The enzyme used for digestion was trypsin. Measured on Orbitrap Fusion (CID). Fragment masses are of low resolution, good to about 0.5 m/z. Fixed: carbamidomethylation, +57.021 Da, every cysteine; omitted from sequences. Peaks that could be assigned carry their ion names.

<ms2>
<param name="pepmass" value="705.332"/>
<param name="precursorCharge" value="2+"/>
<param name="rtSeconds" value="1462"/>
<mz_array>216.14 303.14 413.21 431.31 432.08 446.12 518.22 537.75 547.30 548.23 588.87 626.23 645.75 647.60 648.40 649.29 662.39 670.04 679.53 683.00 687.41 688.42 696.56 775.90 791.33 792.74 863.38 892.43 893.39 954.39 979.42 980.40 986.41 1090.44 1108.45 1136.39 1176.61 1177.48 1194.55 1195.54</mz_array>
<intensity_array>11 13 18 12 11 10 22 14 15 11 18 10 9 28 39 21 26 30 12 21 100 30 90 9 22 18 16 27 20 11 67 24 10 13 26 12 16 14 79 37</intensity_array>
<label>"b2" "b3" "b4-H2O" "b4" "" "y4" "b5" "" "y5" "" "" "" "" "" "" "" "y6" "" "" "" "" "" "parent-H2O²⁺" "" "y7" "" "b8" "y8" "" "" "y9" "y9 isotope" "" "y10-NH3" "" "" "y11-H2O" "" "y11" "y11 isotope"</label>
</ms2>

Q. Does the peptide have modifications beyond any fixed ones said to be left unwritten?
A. None to report.

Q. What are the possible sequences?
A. SQSQSTEDTDLAK
Confidence: confident, 99%

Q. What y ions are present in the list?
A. y4, y5, y6, y7, y8, y9 and y11.